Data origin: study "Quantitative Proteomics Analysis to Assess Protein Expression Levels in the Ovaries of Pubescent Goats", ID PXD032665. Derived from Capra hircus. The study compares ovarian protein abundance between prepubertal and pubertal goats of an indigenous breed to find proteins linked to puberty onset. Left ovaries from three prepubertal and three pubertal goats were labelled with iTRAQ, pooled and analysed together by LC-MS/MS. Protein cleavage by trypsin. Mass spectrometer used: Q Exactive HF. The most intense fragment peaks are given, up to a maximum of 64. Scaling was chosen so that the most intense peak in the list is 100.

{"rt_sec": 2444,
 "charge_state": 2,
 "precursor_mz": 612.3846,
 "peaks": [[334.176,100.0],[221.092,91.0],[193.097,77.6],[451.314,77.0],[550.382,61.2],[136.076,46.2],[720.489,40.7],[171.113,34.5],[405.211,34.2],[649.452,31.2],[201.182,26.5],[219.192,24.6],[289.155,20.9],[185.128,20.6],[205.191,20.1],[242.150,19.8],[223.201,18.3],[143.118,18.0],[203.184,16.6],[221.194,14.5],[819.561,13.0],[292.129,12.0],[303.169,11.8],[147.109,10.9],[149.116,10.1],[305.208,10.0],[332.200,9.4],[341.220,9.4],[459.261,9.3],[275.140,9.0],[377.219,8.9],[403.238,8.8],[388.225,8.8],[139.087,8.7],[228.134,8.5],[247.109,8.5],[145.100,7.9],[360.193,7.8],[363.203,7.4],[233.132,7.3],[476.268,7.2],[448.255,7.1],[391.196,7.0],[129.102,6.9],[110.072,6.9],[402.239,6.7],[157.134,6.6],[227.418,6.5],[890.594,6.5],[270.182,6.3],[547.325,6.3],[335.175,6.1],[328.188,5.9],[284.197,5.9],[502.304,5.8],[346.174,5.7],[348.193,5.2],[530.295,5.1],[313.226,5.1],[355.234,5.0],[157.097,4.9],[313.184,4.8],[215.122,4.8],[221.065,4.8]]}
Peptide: GYLAVAVVK[+304.2054] (high)
PTMs: an iTRAQ 8-plex tag on K9
Elemental formula: C51[13C]7H98N13[15N]O14
Calculated mass: 1222.7592 Da
Precursor mass error: -3.7 ppm
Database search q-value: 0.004
Marked peaks: 451.314 -> y1, 550.382 -> y2, 649.452 -> y3, 720.489 -> y4, 819.561 -> y5, 890.594 -> y6, 221.092 -> b2, 334.176 -> b3, 405.211 -> b4, 193.097 -> a2, 377.219 -> a4, 143.118 -> int(AV-CO), 157.134 -> int(LA-CO), 171.113 -> int(AV), 185.128 -> int(LA), 242.150 -> int(AVA), 270.182 -> int(VAV), 284.197 -> int(LAV), 348.193 -> int(YLA), 355.234 -> int(LAVA), 136.076 -> Imm-Y